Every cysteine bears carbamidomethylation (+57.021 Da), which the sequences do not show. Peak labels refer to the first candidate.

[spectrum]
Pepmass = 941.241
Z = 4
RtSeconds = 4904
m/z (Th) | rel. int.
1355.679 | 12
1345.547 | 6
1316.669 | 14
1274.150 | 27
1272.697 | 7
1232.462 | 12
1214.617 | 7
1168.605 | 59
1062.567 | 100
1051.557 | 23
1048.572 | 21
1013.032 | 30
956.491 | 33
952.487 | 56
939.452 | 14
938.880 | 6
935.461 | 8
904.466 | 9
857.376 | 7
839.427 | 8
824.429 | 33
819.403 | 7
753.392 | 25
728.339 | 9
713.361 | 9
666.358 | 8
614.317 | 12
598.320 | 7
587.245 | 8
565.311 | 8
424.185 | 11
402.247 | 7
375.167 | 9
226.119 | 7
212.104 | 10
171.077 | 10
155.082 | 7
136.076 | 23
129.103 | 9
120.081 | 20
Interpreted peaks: 402.247: y3, 565.311: y4, 666.358: y5, 753.392: y6, 824.429: y7, 952.487: y8, 1051.557: y9, 1214.617: y10, 713.361: y12(2+), 819.403: y14(2+), 1316.669: b12, 956.491: b18(2+), 1013.032: b19(2+), 1062.567: b20(2+), 1168.605: b22(2+), 1274.150: b24(2+), 1355.679: b25(2+), 935.461: y8-NH3, 212.104: PN internal, 375.167: PNY internal, 424.185: PDPN internal, 587.245: PDPNY internal, 136.076: imm. Y
Assignment: LSVGSVYRPNQN[Deamidated]GRGLPDLVPDPNYVQASTYVQR picked at isotope +1, probability 85%
Formula: C165H258N48O53 | Calculated mass: 3759.8969 Da | Bonds covered: 13 of 33 | Species: Mus musculus | Measured neutral mass: 3760.935 Da (M+1 peak) | Residues the ladder does not order: L1-N12, G13-D18, P21-D22, P23-N24, V32-R34

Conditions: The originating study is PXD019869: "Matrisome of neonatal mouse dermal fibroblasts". Derived from Mus musculus. Conditions of this sample: material: extracellular matrix deposited by neonatal dermal fibroblasts; genotype: wild type; extract: decellularized matrix, urea solubilized, deglycosylated, Lys-C/trypsin digest. Proteolysis: trypsin. Analysis was carried out on LTQ Orbitrap Velos.